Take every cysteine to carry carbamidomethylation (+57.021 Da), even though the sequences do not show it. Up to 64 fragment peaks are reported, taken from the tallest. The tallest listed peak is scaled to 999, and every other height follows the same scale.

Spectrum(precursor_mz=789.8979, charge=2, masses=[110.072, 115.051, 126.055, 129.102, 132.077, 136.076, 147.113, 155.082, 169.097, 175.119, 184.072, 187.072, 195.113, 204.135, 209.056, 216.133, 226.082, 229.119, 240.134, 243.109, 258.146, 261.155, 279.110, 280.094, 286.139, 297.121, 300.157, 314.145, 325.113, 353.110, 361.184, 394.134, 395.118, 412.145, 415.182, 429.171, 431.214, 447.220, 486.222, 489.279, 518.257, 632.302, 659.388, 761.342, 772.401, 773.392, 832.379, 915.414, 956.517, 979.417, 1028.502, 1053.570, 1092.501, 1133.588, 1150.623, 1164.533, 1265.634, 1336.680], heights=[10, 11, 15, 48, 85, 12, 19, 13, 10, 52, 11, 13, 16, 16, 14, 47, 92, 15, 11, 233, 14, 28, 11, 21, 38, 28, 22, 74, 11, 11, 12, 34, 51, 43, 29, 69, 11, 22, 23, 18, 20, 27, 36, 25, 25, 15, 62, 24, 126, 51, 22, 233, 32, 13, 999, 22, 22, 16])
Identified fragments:
y1: 175.119
y4: 489.279
y6: 659.388
y9: 956.517
y10: 1053.570
y11: 1150.623
y12: 1265.634
y13: 1336.680
b2: 243.109
b3: 314.145
b4: 429.171
y11-NH3: 1133.588
b2-NH3: 226.082
b3-NH3: 297.121
b4-NH3: 412.145
int(PA): 169.097
int(AD): 187.072
int(PP): 195.113
int(GLS-H2O): 240.134
int(GLS): 258.146
int(EGL): 300.157
Candidate peptides:
1) NQADPPPAEGLSVQR (99%)
Mods: none
Molecular formula: C66H107N21O24
Precursor error: +0.9 ppm
Matched intensity: 69%
Cleavages seen: 8 of 14
Source protein: Heme-binding protein 2 (LOC100845676, I1HD73)
Position in protein: 122-136
Taxon: Brachypodium distachyon
Precursor neutral mass: 1577.781 Da

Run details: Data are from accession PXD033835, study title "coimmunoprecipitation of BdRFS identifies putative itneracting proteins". Sample origin: Brachypodium distachyon. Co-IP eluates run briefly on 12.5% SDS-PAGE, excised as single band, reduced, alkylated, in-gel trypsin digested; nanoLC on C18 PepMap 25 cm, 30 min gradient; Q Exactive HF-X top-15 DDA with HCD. Conditions of this sample: material: leaf; health: healthy; extract: co-immunoprecipitation eluate, in-gel trypsin digest. Proteolytic enzyme: trypsin. Note that fragments of known charge are reported as if singly charged.